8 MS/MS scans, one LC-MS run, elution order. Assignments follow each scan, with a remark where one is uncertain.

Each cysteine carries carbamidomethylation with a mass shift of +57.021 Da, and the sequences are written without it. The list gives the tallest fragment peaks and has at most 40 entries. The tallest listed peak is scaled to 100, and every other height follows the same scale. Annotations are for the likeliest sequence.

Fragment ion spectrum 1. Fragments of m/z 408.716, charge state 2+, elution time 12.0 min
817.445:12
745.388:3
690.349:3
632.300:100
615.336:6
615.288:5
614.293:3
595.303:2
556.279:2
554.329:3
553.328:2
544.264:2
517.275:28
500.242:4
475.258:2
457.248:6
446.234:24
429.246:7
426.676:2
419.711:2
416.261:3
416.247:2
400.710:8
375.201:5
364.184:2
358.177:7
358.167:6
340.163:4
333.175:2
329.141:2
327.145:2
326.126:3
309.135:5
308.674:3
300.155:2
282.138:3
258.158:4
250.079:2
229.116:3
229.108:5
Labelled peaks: 300.155 = b3 | 358.177 = y3-NH3 | 364.184 = y7-H2O(2+) | 375.201 = y3 | 446.234 = y4 | 500.242 = y5-NH3 | 517.275 = y5 | 614.293 = y6-H2O | 632.300 = y6 | 745.388 = y7
Best hit: ALDAAAER
Est. probability: 99%

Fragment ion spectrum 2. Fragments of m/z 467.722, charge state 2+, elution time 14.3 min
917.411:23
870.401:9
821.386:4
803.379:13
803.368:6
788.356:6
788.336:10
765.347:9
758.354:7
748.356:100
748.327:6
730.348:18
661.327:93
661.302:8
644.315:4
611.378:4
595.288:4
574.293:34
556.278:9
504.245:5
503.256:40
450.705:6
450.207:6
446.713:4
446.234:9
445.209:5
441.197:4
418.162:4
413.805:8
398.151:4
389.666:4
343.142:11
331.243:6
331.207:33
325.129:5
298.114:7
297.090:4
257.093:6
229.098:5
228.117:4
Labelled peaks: 331.207 = y3 | 343.142 = b3-H2O | 446.234 = y4 | 503.256 = y5 | 556.278 = y6-H2O | 574.293 = y6 | 661.327 = y7 | 730.348 = y8-H2O | 748.356 = y8
Best hit: WSSAGDGVR
Est. probability: 99%

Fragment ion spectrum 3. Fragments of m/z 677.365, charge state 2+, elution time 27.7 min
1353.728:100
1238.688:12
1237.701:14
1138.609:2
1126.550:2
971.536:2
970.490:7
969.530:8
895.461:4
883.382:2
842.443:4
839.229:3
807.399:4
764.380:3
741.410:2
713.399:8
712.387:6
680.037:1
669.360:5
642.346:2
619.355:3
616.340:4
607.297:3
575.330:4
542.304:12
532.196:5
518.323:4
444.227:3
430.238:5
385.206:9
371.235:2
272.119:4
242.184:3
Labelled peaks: 272.119 = b3 | 385.206 = b4 | 444.227 = y3-H2O | 575.330 = y4 | 642.346 = b6 | 712.387 = y5 | 969.530 = y7 | 1238.688 = y10 | 1353.728 = parent
Best hit: DGVLKEHLWTR
Est. probability: 99%

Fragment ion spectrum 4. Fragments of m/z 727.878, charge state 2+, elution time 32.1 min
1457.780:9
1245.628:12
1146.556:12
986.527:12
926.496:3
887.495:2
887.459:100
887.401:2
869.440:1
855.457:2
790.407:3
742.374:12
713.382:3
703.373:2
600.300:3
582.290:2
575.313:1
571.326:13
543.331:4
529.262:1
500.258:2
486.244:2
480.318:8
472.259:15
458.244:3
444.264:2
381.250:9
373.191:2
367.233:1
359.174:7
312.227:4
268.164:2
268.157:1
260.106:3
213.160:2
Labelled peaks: 529.262 = b6 | 582.290 = b7-H2O | 600.300 = b7 | 713.382 = b8 | 742.374 = y7 | 855.457 = y8 | 926.496 = y9
Best hit: GDLSGVAIPGTPNEK
Est. probability: 60%
Other possibilities: something else 40%

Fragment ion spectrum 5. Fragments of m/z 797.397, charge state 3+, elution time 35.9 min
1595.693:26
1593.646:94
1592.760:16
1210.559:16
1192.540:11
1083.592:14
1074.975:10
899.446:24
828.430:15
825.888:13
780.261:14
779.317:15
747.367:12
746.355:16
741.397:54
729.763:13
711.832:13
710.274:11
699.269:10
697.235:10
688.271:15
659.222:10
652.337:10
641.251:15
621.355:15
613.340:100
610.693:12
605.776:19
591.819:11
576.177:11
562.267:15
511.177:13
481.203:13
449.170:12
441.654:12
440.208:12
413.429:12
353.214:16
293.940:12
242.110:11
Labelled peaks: 613.340 = y6 | 621.355 = b6 | 741.397 = y7 | 828.430 = y8 | 1083.592 = y11 | 1192.540 = b11-H2O | 1210.559 = b11
Best hit: LPPLEADEDETPIAASQPAAAQR
Est. probability: 90%

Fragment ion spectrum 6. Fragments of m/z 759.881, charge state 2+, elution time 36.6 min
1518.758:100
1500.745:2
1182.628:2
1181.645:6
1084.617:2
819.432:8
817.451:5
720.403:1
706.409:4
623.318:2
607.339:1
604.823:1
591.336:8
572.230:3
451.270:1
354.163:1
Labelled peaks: 451.270 = y3 | 572.230 = b5 | 623.318 = y5 | 819.432 = y7 | 1181.645 = y10 | 1518.758 = parent
Best hit: [Gln->pyro-Glu]-QPEFSKPVGDYIR
Est. probability: 90%

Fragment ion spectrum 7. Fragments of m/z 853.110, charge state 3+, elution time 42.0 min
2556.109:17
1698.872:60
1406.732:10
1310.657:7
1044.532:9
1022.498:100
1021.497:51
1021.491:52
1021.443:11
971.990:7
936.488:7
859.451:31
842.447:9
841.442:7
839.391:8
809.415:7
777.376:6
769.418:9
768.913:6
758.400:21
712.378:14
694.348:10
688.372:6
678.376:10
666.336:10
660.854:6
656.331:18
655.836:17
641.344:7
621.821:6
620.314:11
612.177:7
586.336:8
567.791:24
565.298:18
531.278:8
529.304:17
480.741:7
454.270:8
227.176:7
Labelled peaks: 454.270 = b5-H2O | 529.304 = b6 | 565.298 = int(PPEGAI) | 567.791 = y9(2+) | 688.372 = y12(2+) | 694.348 = y5 | 758.400 = b9 | 777.376 = y6-H2O | 841.442 = b10-H2O | 859.451 = b10 | 1021.497 = y8 | 1310.657 = b15 | 1698.872 = y15
Best hit: SAVLTGSAATPPEGAILPETYEVQR
Est. probability: 90%

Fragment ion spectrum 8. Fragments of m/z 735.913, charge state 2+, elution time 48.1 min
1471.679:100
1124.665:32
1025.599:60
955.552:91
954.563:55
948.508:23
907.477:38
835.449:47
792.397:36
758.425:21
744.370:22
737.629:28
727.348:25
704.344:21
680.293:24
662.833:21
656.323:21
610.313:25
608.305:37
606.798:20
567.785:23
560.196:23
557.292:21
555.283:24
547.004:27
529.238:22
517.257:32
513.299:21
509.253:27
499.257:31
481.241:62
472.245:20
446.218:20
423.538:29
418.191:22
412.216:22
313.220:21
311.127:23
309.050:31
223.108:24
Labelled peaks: 446.218 = b5 | 499.257 = b6-H2O | 513.299 = y9(2+) | 517.257 = b6 | 954.563 = y8 | 1025.599 = y9 | 1124.665 = y10
Best hit: SGTTVAPLDLVELR
Est. probability: 60%
Other possibilities: something else 40%

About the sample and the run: Source species: Caulobacter vibrioides NA1000. Conditions of this sample: strain: NA1000; medium: PYE. Proteins were proteolysed with trypsin. Recorded on timsTOF Pro.